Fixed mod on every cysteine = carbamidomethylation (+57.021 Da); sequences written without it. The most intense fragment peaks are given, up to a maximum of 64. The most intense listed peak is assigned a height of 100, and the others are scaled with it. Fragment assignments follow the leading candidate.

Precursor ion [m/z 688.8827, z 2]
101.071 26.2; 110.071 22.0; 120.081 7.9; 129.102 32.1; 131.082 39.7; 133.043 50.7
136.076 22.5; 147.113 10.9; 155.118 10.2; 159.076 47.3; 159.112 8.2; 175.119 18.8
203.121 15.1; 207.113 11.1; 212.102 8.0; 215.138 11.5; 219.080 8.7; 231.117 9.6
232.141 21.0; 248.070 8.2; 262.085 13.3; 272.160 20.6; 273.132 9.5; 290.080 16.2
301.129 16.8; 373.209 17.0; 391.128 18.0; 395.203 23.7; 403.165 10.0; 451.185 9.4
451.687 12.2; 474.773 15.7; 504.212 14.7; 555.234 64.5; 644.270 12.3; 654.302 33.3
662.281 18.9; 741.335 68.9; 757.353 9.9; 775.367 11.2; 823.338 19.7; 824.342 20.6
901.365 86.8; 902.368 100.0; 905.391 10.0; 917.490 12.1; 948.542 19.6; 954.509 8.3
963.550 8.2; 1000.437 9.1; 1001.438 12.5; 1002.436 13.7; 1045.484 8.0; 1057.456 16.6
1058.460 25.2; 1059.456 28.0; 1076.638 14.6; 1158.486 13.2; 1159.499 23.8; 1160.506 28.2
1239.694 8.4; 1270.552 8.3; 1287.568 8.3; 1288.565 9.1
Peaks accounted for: imm. Q 101.071; imm. H 110.071; y1-H2O 129.102; imm. Y 136.076; y1 147.113; a2 273.132; b2 301.129; b8 954.509; y8 963.550; y9 1076.638; y10 1239.694
Candidates:
1) HYILQDALYLK, probable
Chemical formula: C66H101N15O17
Monoisotopic mass: 1375.7500 Da
Explained intensity: 14%
Bond coverage: 5 of 10
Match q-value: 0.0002
Residues the ladder does not order: L4-L8, Y9-L10
Probable second peptide in the scan: SALTCEIQTGVCSVCYGR [z=3] - b2 159.076; y1 175.119; y2 232.141; b3 272.160; b4 373.209; y3 395.203; y4 555.234; y5 654.302; b6 662.281; y6 741.335; b7 775.367; y7 901.365; y8 1000.437; y9 1057.456

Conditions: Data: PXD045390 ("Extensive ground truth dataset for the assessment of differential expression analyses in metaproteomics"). The protein sample was treated with trypsin for digestion. Mass spectrometer Orbitrap Exploris 480, fragmentation HCD.